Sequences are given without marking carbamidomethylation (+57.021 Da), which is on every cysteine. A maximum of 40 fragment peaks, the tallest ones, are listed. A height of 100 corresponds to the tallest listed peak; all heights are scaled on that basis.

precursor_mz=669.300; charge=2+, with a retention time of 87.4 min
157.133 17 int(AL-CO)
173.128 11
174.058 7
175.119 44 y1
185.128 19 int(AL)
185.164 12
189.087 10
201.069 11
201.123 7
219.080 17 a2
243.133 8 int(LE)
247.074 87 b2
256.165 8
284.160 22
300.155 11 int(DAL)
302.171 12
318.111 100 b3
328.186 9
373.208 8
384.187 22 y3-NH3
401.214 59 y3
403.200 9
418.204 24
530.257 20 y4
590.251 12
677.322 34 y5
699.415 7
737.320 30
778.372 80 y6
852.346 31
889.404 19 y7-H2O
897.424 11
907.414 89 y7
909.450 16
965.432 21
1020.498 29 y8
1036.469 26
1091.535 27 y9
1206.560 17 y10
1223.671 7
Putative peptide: MDALETFEPER
Chance of being right: 0.90
Modifications: none | Elemental formula: C57H88N14O21S | Theoretical neutral mass: 1336.5969 Da | Intensity explained: 69% | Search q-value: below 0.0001 | Measured neutral mass: 1336.585 Da

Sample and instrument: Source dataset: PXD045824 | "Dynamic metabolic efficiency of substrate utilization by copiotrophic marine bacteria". Species listed for the study: Alteromonas macleodii and Ruegeria pomeroyi DSS-3. The peptides come from proteins digested with trypsin. Acquisition was done on Orbitrap Fusion.